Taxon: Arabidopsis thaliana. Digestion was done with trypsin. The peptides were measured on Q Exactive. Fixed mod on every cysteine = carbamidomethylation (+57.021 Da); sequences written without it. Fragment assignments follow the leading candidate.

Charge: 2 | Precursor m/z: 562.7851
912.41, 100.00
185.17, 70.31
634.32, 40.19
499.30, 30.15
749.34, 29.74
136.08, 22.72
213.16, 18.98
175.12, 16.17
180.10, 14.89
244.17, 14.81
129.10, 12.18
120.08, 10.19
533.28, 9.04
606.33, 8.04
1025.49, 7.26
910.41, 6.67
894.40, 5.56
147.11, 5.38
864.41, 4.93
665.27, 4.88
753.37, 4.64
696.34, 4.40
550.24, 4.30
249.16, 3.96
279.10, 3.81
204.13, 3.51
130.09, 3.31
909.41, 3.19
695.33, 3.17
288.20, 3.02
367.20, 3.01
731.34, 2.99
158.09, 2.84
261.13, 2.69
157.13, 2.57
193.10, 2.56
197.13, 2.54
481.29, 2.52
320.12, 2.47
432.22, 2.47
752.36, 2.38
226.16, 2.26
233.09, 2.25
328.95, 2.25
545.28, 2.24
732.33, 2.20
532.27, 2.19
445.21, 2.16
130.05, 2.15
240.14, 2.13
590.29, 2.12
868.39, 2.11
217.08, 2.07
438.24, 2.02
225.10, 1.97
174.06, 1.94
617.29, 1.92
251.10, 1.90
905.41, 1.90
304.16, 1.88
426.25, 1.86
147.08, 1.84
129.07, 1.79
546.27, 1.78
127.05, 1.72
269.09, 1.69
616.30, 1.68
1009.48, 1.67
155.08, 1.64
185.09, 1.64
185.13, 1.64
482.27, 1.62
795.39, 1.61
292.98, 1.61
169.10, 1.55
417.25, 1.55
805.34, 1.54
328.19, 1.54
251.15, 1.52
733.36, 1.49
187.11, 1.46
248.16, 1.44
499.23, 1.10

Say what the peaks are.
175.12 y1 | 304.16 y2 | 432.22 y3 | 533.28 y4 | 634.32 y5 | 749.34 y6 | 912.41 y7 | 1025.49 y8 | 213.16 b2 | 158.09 y1-NH3 | 616.30 y5-H2O | 617.29 y5-NH3 | 731.34 y6-H2O | 894.40 y7-H2O | 185.17 a2 | 217.08 int DT | 251.10 int YD-CO | 279.10 int YD | 136.08 Imm-Y

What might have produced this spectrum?
1. VIYDTTQER (99%)

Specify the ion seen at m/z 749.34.
m/z 749.34 is y6: the last 6 residues (DTTQER), charge 1+.

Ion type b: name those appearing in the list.
b2.

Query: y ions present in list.
y1, y2, y3, y4, y5, y6, y7 and y8.